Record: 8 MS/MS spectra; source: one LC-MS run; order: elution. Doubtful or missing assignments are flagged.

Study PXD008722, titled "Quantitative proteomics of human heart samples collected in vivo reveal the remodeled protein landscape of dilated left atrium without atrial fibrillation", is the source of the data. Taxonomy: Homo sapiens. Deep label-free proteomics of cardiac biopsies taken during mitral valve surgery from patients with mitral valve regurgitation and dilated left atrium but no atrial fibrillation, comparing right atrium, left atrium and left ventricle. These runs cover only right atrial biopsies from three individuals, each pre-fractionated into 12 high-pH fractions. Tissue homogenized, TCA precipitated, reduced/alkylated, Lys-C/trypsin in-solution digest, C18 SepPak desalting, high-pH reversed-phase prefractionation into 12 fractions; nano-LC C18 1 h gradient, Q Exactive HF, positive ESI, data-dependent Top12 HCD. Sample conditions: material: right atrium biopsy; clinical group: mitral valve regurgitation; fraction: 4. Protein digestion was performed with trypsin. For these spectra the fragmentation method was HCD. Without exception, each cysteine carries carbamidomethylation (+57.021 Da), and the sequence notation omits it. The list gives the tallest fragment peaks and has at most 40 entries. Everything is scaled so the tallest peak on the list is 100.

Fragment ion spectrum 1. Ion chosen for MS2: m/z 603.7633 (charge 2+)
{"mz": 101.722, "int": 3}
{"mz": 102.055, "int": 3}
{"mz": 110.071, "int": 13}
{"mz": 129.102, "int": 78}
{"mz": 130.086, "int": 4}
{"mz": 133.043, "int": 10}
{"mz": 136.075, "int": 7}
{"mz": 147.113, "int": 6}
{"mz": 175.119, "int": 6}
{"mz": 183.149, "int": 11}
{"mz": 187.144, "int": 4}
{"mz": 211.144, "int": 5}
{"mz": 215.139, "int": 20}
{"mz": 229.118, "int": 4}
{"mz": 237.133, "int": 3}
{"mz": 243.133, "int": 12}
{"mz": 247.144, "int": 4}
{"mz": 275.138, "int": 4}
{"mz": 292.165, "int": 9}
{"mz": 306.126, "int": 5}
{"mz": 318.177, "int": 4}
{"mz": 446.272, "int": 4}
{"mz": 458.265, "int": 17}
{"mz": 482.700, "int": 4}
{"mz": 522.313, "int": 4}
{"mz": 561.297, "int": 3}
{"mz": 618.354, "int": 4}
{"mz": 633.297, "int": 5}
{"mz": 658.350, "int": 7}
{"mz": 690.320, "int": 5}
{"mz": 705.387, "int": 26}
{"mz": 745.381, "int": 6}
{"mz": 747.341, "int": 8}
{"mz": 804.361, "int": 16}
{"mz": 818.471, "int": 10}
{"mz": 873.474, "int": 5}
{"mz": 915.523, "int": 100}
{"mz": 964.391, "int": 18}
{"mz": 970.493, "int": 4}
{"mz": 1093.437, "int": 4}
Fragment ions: 147.11 y1 +K, 318.18 y3 +GN, 633.30 y5 +PW(diox), 690.32 y6 +G, 747.34 y7 +G, 804.36 y8 +G, 964.39 y9 +C, 482.70 y9++, 1093.44 y10 +E, 243.13 b2 +LE, 129.10 y1-H2O, 130.09 y1-NH3, 215.14 a2, 102.06 imm(E), 133.04 imm(C(cam))
Top candidate: LECGGGPW(diox)GNK
Confidence: 0.90
Precursor error: -1.2 ppm

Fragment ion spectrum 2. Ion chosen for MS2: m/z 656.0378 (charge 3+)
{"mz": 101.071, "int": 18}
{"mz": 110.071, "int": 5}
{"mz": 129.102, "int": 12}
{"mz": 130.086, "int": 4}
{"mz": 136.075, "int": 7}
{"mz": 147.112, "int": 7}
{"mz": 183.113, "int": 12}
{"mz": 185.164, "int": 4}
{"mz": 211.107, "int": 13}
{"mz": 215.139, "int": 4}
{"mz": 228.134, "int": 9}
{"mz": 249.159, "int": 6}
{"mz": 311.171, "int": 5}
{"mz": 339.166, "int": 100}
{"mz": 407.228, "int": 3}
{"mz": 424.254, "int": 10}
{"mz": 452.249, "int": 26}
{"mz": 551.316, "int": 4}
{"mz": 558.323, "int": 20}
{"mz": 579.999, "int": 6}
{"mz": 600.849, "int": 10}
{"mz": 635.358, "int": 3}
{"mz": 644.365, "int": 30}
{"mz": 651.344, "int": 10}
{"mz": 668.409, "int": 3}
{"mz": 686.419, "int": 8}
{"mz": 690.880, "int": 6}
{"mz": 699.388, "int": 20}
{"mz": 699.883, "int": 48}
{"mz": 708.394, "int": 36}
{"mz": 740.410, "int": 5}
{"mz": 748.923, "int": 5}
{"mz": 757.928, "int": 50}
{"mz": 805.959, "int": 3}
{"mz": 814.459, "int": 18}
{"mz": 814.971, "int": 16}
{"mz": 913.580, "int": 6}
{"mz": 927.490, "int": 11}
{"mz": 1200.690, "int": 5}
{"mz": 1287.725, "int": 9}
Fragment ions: 635.36 y13++, 699.39 y14++ +Q, 748.92 y15++ +V, 580.00 y17+++ +QL, 228.13 b2 +QV, 690.88 y14-NH3++, 740.41 y15-NH3++, 211.11 b2-NH3, 339.17 b3-NH3, 452.25 b4-NH3, 551.32 b5-NH3, 101.07 a1, 424.25 internal-VVQP
Top candidate: QVQLVQSGGGVVQPGRSLR with an M+1 precursor
Confidence: 0.60

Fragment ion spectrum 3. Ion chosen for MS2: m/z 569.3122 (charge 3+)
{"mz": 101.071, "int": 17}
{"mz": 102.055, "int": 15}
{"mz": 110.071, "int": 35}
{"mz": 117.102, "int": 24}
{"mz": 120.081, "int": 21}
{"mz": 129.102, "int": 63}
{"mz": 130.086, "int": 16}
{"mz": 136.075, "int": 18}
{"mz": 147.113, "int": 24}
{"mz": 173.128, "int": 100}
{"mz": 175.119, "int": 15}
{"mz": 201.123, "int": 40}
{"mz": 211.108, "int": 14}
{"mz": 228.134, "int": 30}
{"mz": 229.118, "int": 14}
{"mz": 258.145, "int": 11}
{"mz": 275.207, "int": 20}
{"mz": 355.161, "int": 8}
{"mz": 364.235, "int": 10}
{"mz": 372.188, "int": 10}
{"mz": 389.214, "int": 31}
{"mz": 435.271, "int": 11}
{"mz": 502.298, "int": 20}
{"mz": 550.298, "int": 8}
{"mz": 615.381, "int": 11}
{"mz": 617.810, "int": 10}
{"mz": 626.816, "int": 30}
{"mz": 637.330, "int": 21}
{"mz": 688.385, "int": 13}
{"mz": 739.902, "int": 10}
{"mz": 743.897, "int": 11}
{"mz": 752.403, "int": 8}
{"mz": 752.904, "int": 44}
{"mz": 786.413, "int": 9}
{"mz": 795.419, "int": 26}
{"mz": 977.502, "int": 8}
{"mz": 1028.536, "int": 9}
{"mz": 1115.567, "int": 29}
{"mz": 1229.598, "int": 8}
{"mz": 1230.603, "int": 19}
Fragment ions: 147.11 y1 +K, 389.21 y3 +NQ, 502.30 y4 +I, 615.38 y5 +L, 1028.54 y9, 1115.57 y10 +S, 626.82 y11++ +H, 739.90 y13++ +LL, 228.13 b2 +VQ, 129.10 y1-H2O, 130.09 y1-NH3, 258.15 y2-NH3, 372.19 y3-NH3, 617.81 y11-H2O++, 795.42 y14-NH3++, 211.11 b2-NH3, 364.24 internal-LLH, 101.07 imm(Q), 110.07 imm(H)
Top candidate: VQLLHSQN(-nh3)TSLINQK
Confidence: 0.50
Close rivals: VQLLHSQ(-nh3)NTSLINQK, probability 0.20

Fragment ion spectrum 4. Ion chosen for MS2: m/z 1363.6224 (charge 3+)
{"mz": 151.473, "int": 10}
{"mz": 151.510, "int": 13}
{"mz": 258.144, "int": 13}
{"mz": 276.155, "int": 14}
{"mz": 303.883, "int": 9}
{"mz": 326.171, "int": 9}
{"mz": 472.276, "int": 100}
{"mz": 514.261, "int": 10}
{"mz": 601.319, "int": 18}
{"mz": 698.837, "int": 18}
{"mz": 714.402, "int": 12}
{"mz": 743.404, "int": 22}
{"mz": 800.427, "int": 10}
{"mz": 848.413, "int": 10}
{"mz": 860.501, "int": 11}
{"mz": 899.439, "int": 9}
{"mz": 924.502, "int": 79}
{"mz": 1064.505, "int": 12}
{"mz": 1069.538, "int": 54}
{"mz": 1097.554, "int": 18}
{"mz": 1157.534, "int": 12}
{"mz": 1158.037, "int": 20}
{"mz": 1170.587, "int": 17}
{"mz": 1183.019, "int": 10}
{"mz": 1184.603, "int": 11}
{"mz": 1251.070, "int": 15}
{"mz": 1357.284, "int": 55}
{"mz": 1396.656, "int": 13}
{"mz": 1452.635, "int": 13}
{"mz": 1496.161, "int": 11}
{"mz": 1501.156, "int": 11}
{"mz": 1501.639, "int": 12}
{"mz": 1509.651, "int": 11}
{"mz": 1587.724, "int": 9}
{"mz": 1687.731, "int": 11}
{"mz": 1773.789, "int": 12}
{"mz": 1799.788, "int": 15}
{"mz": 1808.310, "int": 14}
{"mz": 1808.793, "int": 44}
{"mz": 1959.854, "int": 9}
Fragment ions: 276.16 y2 +EK, 472.28 y4 +PV, 601.32 y5 +E, 714.40 y6 +L, 1069.54 y9 +PEE, 1170.59 y10 +T, 1587.72 y13 +CEQ, 1773.79 y15 +GE, 1959.85 y17 +GE, 514.26 b4, 743.40 b6 +TK, 800.43 b7 +G, 1097.55 b10 +PAE, 1396.66 b13 +SPD, 698.84 b13++, 848.41 b16++ +EGI, 1064.51 b20++, 1157.53 b22++ +GE, 1509.65 b28++, 258.14 y2-H2O, 1501.16 b28-NH3++, 1799.79 b33-NH3++, 1357.28 prec-NH3+++, 326.17 internal-EPV, 1158.04 b22++ isotope
Top candidate: EREVTKGPAESPDEGITTTEGEGECEQTPEELEPVEK with an M+2 precursor
Confidence: 0.90

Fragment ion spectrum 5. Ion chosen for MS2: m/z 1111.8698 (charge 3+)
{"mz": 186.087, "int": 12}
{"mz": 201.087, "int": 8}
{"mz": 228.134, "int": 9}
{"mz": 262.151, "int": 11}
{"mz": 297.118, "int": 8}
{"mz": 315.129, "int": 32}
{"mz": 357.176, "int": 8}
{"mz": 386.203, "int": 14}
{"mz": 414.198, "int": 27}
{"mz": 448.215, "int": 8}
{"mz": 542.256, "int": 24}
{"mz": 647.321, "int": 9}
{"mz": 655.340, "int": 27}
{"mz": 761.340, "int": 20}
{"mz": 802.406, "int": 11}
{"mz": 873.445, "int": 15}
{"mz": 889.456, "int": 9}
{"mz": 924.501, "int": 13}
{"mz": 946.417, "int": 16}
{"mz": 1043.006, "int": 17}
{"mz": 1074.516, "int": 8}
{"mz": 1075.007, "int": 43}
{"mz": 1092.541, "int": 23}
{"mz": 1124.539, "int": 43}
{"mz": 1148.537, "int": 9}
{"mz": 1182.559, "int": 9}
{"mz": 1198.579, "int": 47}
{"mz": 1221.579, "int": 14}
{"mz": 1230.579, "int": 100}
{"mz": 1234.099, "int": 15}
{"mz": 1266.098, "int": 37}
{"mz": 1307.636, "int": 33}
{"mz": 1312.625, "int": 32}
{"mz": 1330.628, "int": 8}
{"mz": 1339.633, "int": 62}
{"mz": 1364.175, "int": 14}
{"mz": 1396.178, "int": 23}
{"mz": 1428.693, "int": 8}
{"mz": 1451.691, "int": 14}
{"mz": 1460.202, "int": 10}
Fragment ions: 262.15 y2 +SR, 448.22 y4 +GE, 761.34 y7 +PSE, 946.42 y9 +GQ, 1074.52 y10 +K, 1312.63 y12 +HT, 1075.01 y19++, 1124.54 y20++ +V, 1230.58 y22++ +PD, 1266.10 y23++ +A, 1339.63 y24++ +F, 1396.18 y25++ +I, 1460.20 y26++ +Q, 186.09 b3 +GGA, 315.13 b4 +E, 414.20 b5 +V, 542.26 b6 +Q, 655.34 b7 +I, 802.41 b8 +F, 873.45 b9 +A, 1043.01 y19-CH4SO++, 1092.54 y20-CH4SO++, 1198.58 y22-CH4SO++, 1221.58 y22-H2O++, 1234.10 y23-CH4SO++, 1307.64 y24-CH4SO++, 1330.63 y24-H2O++, 1364.18 y25-CH4SO++, 1451.69 y26-NH3++, 297.12 b4-H2O, 386.20 a5, 201.09 internal-AE, 228.13 internal-VQ, 357.18 internal-EVQ
Top candidate: GGAEVQIFAPDVPQM(ox)HVIDHTKGQPSEGESR with an M+1 precursor
Confidence: 0.90

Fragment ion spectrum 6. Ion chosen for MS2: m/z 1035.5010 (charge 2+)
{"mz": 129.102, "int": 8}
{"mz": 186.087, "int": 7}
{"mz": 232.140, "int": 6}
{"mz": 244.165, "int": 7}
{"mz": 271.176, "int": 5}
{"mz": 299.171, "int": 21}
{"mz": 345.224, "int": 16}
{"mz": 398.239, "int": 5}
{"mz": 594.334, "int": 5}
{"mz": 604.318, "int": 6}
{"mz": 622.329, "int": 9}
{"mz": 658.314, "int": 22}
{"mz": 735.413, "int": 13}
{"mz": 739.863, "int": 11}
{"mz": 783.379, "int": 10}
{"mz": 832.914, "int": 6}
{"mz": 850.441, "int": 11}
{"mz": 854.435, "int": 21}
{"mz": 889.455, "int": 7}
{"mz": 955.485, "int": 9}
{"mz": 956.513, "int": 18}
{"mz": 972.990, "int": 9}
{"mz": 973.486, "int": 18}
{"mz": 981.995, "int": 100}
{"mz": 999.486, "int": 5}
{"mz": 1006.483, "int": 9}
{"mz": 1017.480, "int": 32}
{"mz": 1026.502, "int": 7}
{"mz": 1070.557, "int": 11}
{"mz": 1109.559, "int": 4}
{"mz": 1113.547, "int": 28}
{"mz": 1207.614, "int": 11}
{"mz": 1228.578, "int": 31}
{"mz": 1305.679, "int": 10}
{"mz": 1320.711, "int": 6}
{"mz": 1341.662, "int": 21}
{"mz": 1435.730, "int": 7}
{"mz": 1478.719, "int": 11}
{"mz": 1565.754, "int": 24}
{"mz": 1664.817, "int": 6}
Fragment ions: 232.14 y2 +GR, 345.22 y3 +I, 186.09 b2 +NA, 299.17 b3 +L, 398.24 b4 +V, 622.33 b6 +SH, 735.41 b7 +L, 850.44 b8 +D, 1109.56 b11 +GTT, 604.32 b6-H2O, 889.46 b9-H2O, 271.18 a3, 594.33 a6, 1026.50 prec-H2O++
Top candidate: NALVSHLDGTTP(ox)VCEDIGR
Confidence: 0.60

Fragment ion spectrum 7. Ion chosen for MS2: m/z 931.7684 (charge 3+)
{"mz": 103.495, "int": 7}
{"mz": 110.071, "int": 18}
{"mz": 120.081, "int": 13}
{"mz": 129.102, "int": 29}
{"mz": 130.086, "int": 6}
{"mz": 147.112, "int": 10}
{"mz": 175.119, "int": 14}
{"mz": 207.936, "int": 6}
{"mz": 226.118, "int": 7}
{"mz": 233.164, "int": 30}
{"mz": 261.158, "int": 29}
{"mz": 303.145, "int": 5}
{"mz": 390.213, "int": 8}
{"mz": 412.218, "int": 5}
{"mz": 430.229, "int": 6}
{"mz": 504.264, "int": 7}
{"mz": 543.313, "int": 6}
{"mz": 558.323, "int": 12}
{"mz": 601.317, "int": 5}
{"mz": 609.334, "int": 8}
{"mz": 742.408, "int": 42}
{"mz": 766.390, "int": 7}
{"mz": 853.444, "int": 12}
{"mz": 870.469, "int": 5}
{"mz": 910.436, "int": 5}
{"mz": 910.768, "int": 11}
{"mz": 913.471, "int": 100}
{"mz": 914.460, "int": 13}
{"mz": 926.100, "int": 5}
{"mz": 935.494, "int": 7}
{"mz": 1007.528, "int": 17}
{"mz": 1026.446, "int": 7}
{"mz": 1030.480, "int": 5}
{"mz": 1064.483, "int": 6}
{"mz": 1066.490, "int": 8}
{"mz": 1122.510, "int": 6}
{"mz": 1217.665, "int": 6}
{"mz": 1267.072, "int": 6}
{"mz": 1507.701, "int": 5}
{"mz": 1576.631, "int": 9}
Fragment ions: 147.11 y1 +K, 558.32 y5, 742.41 y7 +PS, 870.47 y8 +Q, 1007.53 y9 +H, 504.26 y9++, 1217.67 y11 +PL, 609.33 y11++, 766.39 y14++ +AEN, 1030.48 y18++, 261.16 b2 +FI, 1576.63 b13, 1026.45 b17++, 1267.07 b22++, 129.10 y1-H2O, 130.09 y1-NH3, 853.44 y8-NH3, 1122.51 y19-H2O++, 233.16 a2, 910.44 prec-CH4SO+++, 926.10 prec-NH3+++, 226.12 internal-QP, 412.22 internal-PSLN, 110.07 imm(H), 120.08 imm(F), 910.77 prec-CH4SO+++ isotope
Top candidate: FIVDGW(ox)HEM(ox)DAENPLHQPSPSLNK
Confidence: 0.35

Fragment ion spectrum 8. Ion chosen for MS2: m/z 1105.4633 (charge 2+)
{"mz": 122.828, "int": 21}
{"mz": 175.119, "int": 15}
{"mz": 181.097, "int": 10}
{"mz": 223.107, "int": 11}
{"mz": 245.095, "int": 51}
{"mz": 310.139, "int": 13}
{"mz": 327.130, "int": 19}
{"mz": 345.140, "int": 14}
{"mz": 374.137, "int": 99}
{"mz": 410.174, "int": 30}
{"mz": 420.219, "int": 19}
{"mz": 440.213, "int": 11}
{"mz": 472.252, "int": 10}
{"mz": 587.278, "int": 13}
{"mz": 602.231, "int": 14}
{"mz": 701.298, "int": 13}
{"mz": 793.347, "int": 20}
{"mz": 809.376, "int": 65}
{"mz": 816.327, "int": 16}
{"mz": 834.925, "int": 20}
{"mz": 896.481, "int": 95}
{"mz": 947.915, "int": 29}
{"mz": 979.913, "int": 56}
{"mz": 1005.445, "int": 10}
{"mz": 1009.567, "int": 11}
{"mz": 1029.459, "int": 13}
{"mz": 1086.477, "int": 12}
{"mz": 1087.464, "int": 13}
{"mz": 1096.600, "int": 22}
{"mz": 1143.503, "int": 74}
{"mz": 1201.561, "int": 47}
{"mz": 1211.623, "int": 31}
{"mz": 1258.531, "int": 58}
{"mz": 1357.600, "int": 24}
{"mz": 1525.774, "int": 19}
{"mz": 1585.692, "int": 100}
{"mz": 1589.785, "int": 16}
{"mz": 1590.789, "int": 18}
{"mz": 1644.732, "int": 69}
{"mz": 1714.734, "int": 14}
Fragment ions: 175.12 y1 +R, 420.22 y4 +SAS, 809.38 y7 +PYE, 1029.46 y9 +GY, 1086.48 y10 +G, 1143.50 y11 +G, 1258.53 y12 +N(deam), 1357.60 y13 +V, 1585.69 y15 +PM, 793.35 y15++, 1714.73 y16 +E, 979.91 y18++ +PM(ox), 947.92 y18-CH4SO++, 223.11 a2, 374.14 internal-PM(ox)E, 602.23 internal-PM(ox)EPM, 701.30 internal-PM(ox)EPMV
Top candidate: SYPM(ox)EPMVN(deam)GGGYPYESASR with an M+1 precursor
Confidence: 0.85